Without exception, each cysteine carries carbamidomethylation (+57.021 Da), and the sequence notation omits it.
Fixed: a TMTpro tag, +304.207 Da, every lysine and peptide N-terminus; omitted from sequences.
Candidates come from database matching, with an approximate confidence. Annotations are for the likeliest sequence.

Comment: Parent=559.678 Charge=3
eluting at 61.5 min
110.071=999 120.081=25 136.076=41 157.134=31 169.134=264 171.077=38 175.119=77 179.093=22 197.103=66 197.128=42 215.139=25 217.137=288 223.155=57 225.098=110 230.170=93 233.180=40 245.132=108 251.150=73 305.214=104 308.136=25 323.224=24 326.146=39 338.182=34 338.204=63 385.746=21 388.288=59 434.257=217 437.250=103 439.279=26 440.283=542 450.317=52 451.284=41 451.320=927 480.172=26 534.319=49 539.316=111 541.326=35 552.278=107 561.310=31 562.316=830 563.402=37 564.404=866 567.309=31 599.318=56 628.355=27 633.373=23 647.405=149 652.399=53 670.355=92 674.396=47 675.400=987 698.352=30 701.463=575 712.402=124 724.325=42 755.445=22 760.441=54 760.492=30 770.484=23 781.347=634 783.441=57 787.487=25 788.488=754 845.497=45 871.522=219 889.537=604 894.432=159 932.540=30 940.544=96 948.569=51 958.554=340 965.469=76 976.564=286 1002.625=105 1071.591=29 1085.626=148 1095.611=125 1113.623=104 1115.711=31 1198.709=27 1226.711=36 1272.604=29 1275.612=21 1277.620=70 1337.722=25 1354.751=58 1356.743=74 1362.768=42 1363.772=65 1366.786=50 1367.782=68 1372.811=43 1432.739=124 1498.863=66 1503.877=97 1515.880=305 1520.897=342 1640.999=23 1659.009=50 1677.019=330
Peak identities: y_1 451.320, y_2 564.404, y_3 701.463, y_6 1002.625, y_7 1115.711, b_1 434.257, b_2 562.316, b_3 675.400, b_4 788.488, b_5 889.537, b_6 976.564, b_7 1113.623, b_8 1226.711, y_4-H2O 770.484, y_4-H2O²⁺ 385.746, b_5-H2O 871.522, b_6-H2O 958.554, b_7-H2O 1095.611, a_2 534.319, a_3 647.405, a_4 760.492, a_6 948.569, a_7 1085.626, a_8 1198.709, parent 1677.019, internal SH-CO 197.103, internal LT-H2O 197.128, internal LT 215.139, internal HL-CO 223.155, internal SH 225.098, internal HL 251.150, internal TSH-H2O 308.136, internal TSH 326.146, internal SHL 338.182, imm. H 110.071, intact tag 305.214
Peptide: EQLLTSHLK (0.99)
Calculated monoisotopic mass: 1676.0118 Da
Explained intensity: 63%
Backbone bonds with an ion: 8 of 8
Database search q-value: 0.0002
From protein: Ro60, Y RNA binding protein (Ro60, A0ABK0LK12)
Organism: Rattus norvegicus
Measured neutral mass: 1676.012 Da

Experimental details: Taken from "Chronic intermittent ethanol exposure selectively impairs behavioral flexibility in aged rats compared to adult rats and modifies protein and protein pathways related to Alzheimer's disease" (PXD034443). Sample organism: Rattus norvegicus. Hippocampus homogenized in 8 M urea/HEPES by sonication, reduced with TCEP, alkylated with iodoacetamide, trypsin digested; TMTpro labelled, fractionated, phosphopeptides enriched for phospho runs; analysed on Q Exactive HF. The proteins had been digested by trypsin. The instrument in this experiment was Q Exactive HF.